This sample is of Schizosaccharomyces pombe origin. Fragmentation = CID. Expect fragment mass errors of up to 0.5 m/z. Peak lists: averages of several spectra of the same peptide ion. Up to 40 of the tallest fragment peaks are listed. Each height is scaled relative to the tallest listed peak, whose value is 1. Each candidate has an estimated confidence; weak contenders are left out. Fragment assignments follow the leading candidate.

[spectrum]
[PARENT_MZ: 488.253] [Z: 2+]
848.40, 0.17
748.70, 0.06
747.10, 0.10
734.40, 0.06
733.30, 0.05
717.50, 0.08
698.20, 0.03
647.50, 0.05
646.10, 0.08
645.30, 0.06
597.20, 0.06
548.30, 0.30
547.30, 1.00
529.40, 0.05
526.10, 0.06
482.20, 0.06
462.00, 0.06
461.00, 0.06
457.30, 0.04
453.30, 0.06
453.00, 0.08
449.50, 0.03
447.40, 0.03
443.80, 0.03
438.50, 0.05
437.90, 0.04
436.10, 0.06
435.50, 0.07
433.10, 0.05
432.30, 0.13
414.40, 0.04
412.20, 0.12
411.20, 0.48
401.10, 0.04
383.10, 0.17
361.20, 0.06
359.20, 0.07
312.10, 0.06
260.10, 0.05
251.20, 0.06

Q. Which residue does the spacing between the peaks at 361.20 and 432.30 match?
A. A difference of 71.10 is observed; it matches alanine (A), residue mass 71.04.

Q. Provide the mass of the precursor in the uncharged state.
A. A neutral mass of 974.491 Da follows from (m/z − 1.00728) × 2.

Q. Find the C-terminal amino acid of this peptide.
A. K, that is, lysine.

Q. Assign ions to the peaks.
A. y2 at 260.10 | b3-H2O at 312.10 | y7^2 at 359.20 | y3 at 361.20 | b4-H2O at 411.20 | b4-H2O+i at 412.20 | y4 at 432.30 | y5 at 547.30 | y5+i at 548.30 | b6-H2O at 597.20 | b7-H2O at 698.20 | y7 at 717.50

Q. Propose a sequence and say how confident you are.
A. EEAVDATLK (high)

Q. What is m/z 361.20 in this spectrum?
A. It is y3 at m/z 361.20: the last 3 residues (TLK), charge 1+.

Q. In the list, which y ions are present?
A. y2, y3, y4, y5 and y7.

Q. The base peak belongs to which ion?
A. m/z 547.30 = y5; the last 5 residues (DATLK), charge 1+.